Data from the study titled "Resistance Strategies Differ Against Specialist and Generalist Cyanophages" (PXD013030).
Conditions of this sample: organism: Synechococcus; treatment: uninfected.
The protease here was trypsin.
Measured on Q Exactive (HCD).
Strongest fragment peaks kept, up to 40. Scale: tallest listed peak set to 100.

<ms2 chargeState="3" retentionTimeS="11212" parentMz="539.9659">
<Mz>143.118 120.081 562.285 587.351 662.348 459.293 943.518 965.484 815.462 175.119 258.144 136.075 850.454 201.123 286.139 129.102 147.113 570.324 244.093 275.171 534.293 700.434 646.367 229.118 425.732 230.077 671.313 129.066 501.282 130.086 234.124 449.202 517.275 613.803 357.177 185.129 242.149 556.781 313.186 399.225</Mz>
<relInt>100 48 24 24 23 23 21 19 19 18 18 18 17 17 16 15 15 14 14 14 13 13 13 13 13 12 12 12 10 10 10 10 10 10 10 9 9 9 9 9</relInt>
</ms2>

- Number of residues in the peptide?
  15 residues.

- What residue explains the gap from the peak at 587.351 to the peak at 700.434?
  The observed gap, 113.083, agrees with the residue mass of leucine or isoleucine (L/I), 113.084.

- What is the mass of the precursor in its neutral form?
  M = (m/z − 1.00728) × 3 = 1616.876 Da.

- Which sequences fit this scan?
  YGVELIGADLQAIQK
How sure: confident

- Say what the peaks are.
  * 562.29 = b5
* 587.35 = y5
* 459.29 = y4
* 943.52 = y9
* 815.46 = y7
* 258.14 = y2-NH3
* 136.08 = Imm-Y
* 286.14 = internal GVE
* 129.10 = y1-H2O
* 147.11 = y1
* 570.32 = y5-NH3
* 244.09 = internal GAD
* 275.17 = y2
* 534.29 = p-NH3+++
* 700.43 = y6
* 130.09 = y1-NH3
* 449.20 = b4
* 357.18 = internal DLQ
* 242.15 = internal IGA
* 313.19 = internal LQA
* 399.23 = y7-H2O++

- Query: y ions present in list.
  y1, y2, y4, y5, y6, y7 and y9.